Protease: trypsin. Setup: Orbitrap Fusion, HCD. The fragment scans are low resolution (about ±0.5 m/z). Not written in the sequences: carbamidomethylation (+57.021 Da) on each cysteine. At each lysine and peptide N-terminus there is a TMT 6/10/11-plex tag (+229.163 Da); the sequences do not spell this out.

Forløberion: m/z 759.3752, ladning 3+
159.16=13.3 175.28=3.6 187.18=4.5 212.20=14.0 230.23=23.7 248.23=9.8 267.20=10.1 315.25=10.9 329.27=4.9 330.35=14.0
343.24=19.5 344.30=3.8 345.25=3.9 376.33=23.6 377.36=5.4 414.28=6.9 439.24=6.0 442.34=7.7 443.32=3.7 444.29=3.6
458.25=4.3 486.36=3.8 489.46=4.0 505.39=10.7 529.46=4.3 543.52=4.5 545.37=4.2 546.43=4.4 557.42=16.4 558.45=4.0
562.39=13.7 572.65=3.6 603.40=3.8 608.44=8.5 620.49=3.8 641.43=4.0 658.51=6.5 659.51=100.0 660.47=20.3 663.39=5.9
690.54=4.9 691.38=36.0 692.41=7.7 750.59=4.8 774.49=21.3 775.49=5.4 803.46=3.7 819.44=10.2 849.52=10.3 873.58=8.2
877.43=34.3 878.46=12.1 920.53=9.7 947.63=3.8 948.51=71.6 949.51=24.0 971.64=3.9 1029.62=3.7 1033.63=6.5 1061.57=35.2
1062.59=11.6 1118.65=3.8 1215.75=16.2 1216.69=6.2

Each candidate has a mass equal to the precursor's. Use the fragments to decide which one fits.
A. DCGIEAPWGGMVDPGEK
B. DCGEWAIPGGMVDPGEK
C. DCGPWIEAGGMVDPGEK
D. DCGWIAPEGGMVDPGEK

Best fit: B
The counts of b and y ions that match are 11 for A, 15 for B, 11 for C and 12 for D.

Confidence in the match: 99%
Ion assignments:
* 159.16 = imm. W
* 330.35 = y(4)^2
* 345.25 = b(1)
* 376.33 = y(1)
* 377.36 = y(1) 13C
* 505.39 = y(2)
* 545.37 = y(3)-17
* 562.39 = y(3)
* 608.44 = y(10)^2 or b(9)^2
* 641.43 = y(4)-18
* 659.51 = y(4)
* 660.47 = y(4) 13C
* 663.39 = a(4)
* 691.38 = b(4)
* 692.41 = b(4) 13C
* 774.49 = y(5)
* 775.49 = y(5) 13C
* 873.58 = y(6)
* 877.43 = b(5)
* 878.46 = b(5) 13C
* 920.53 = a(6)
* 948.51 = b(6)
* 949.51 = b(6) 13C
* 1061.57 = b(7) or y(8)
* 1118.65 = y(9)
* 1215.75 = y(10)
* 1216.69 = y(10) 13C